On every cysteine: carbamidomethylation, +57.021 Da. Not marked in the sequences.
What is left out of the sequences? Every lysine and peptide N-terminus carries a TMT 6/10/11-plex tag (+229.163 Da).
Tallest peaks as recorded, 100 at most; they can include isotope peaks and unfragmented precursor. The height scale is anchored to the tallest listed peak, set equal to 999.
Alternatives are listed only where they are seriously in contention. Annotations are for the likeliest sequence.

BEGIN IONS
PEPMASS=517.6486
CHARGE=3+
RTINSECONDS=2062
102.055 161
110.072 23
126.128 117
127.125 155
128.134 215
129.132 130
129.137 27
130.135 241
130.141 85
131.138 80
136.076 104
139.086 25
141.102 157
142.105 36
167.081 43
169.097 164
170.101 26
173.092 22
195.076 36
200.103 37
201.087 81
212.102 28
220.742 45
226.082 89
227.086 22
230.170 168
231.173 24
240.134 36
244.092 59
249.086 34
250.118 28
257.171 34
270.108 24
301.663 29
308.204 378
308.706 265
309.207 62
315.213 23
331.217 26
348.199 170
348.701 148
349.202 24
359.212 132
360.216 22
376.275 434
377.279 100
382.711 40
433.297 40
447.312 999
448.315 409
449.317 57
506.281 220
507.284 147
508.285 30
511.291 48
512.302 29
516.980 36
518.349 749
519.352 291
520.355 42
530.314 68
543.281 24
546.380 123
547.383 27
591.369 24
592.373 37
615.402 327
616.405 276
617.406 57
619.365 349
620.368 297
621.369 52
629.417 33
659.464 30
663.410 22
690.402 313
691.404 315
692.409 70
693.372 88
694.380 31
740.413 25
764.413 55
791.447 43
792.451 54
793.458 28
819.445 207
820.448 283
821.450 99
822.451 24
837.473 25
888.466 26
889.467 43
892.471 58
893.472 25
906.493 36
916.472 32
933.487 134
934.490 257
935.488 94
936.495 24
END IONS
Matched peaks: y1 +K 376.275, y2 +A 447.312, y3 +V 546.380, y4 +L 659.464, b4 530.314, b5 +Y 693.372, b6 +A 764.413, b7 +Q 892.471, b4-H2O 512.302, immonium Y 136.076, cleaved tag 230.170, tag reporter 126.128, tag reporter 127.125, tag reporter 128.134, tag reporter 129.132, tag reporter 129.137, tag reporter 130.135, tag reporter 130.141, tag reporter 131.138, cleaved tag+i 231.173, y1+i 377.279, y2+i 448.315, y2+2i 449.317, y3+i 547.383, b5+i 694.380, b7+i 893.472
Plausible peptides:
1. AAGTYAQLVAK (prob. 99%)
Modified residues: only the fixed ones
Theoretical neutral mass: 1549.9234 Da
Mass error: +0.4 ppm
Matched intensity: 33%
Bonds covered: 7 of 10
Protein match: Large ribosomal subunit protein uL2 (rplB, A0A6P1ZCN1)
Location: 157-167
Species: Oceanidesulfovibrio marinus
Observed mass: 1549.924 Da
Order taken from the database: A1-T4
Probable second peptide in the scan: EFLAENPAAK, charge 3, m/z 516.63; its peaks: b2 506.281, y3 518.349, y4 615.402, b3 619.365, b4 690.402, b5 819.445, b6 933.487

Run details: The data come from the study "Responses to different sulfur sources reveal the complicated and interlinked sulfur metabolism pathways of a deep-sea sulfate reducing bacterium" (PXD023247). The sample is from Oceanidesulfovibrio marinus. Recorded for this sample: run type: fraction series; strain: CS1; material: cells. Digested with trypsin. Instrument = Q Exactive Plus; fragmentation = HCD.